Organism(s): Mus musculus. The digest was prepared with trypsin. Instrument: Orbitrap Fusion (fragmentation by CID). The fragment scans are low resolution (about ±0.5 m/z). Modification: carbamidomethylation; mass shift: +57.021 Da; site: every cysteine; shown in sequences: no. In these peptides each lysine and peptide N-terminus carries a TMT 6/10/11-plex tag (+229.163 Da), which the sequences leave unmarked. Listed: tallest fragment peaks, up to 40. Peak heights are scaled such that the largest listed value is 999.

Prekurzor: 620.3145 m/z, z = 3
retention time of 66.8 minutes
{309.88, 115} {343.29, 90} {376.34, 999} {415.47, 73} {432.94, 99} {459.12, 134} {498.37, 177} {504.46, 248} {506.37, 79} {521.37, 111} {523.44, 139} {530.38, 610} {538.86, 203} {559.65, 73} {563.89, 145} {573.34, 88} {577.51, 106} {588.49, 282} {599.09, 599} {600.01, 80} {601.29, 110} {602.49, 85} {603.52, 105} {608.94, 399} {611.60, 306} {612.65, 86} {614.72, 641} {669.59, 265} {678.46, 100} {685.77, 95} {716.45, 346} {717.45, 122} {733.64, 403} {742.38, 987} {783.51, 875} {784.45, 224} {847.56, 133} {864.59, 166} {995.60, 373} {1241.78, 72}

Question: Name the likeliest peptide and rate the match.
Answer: YLYNPDMDNQK
Match confidence: very strong
Not ruled out: n/a

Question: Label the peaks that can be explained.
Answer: 376.34 y(1), 504.46 y(2), 309.88 y(3)++, 864.59 y(5), 432.94 y(5)++, 538.86 y(7)++, 506.37 b(2), 783.51 b(4), 995.60 b(6), 498.37 b(6)++, 563.89 b(7)++, 1241.78 b(8), 678.46 b(9)++, 742.38 b(10)++, 716.45 y(4)-NH3, 847.56 y(5)-NH3, 669.59 b(9)-H2O++ or b(3), 733.64 y(4) or b(10)-H2O++, 614.72 p-H2O+++, 717.45 y(4)-NH3 13C, 784.45 b(4) 13C

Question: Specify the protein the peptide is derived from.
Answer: Ecto-ADP-ribosyltransferase 3 (Art3, Q8R2G4), residues 277 to 287.

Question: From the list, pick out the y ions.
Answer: y1, y2, y3, y5 and y7.

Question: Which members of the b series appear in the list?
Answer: b2, b4, b6, b7, b8, b9 and b10.